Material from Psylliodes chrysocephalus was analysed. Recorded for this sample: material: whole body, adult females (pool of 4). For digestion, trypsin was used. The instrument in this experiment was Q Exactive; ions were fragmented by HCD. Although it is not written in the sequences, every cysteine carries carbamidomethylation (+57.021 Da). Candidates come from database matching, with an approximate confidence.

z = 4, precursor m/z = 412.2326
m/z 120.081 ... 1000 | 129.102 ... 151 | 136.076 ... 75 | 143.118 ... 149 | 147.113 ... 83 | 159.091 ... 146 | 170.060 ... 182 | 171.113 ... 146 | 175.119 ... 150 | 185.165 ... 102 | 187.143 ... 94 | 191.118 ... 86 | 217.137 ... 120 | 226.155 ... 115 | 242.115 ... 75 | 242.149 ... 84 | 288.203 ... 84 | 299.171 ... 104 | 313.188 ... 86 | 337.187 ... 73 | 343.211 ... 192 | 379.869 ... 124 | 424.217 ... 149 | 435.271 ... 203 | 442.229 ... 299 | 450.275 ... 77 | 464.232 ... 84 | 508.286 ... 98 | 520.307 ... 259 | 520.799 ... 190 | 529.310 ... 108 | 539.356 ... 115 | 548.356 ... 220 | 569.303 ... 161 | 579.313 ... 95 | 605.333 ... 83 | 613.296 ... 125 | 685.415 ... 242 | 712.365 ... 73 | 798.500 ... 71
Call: KPESFGTTLHIFLR
How sure: very high
Molecular formula: C77H120N20O20
Theoretical neutral mass: 1644.8988 Da
Precursor mass error: +1.5 ppm
Share of listed intensity explained: 57%
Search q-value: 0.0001
Ion assignments:
m/z 120.081 ... 1000 = Imm-F | 129.102 ... 151 = none | 136.076 ... 75 = none | 143.118 ... 149 = none | 147.113 ... 83 = none | 159.091 ... 146 = none | 170.060 ... 182 = none | 171.113 ... 146 = none | 175.119 ... 150 = y1 | 185.165 ... 102 = none | 187.143 ... 94 = none | 191.118 ... 86 = none | 217.137 ... 120 = none | 226.155 ... 115 = b2 | 242.115 ... 75 = none | 242.149 ... 84 = none | 288.203 ... 84 = y2 | 299.171 ... 104 = none | 313.188 ... 86 = none | 337.187 ... 73 = b3-H2O | 343.211 ... 192 = y5^2 | 379.869 ... 124 = none | 424.217 ... 149 = b4-H2O | 435.271 ... 203 = y3 | 442.229 ... 299 = b4 | 450.275 ... 77 = y7^2 | 464.232 ... 84 = none | 508.286 ... 98 = none | 520.307 ... 259 = y9-H2O^2 | 520.799 ... 190 = y9-NH3^2 | 529.310 ... 108 = y9^2 | 539.356 ... 115 = none | 548.356 ... 220 = y4 | 569.303 ... 161 = none | 579.313 ... 95 = none | 605.333 ... 83 = none | 613.296 ... 125 = none | 685.415 ... 242 = y5 | 712.365 ... 73 = none | 798.500 ... 71 = y6